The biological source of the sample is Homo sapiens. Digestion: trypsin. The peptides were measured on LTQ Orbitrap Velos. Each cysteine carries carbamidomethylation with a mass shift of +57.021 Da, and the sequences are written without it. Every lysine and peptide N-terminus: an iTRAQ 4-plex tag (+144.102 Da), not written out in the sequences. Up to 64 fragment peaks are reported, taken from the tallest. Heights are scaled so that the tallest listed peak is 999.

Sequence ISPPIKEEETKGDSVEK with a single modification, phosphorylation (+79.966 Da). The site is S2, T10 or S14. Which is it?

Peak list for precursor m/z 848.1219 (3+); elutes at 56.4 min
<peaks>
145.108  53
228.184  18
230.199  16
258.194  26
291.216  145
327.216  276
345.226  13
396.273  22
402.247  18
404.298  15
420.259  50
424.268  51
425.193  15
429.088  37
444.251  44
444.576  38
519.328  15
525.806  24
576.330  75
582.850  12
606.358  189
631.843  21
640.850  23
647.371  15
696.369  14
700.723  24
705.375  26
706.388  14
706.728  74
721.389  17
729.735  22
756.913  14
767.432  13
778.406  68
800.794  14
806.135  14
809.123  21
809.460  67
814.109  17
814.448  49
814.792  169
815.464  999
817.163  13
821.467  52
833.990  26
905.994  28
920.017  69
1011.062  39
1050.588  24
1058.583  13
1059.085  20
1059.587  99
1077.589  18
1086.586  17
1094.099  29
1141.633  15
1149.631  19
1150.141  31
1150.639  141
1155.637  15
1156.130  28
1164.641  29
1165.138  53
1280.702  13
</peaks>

IS[Phospho]PPIKEEETKGDSVEK, modified at S2. Supporting ion data: y8++ at 576.330, y14++ at 1011.062 and y15++ at 1059.587. Fit: S2, not T10. The site that agrees with y8++ at 576.330, y4+ at 606.358 and y15++ at 1059.587 is S2 and not S14.

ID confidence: 0.99
Fragment matches:
- 291.216: y1+
- 420.259: y2+
- 519.328: y3+
- 606.358: y4+
- 721.389: y5+
- 778.406: y6+
- 525.806: y7++
- 576.330: y8++
- 1280.702: y9+
- 640.850: y9++
- 705.375: y10++
- 905.994: y12++
- 1011.062: y14++
- 1059.587: y15++
- 706.728: y15+++
- 258.194: b1+
- 425.193: b2+
- 631.843: b8++
- 402.247: y2-H2O+
- 1094.099: y16-H3PO4++
- 327.216: b2-H3PO4+
- 424.268: b3-H3PO4+
- 582.850: b8-H3PO4++
- 647.371: b9-H3PO4++
- 833.990: b11-H3PO4++
- 920.017: b13-H3PO4++
- 1077.589: b16-H3PO4++
- 230.199: a1+
- 815.464: prec-H3PO4+++
- 145.108: intact tag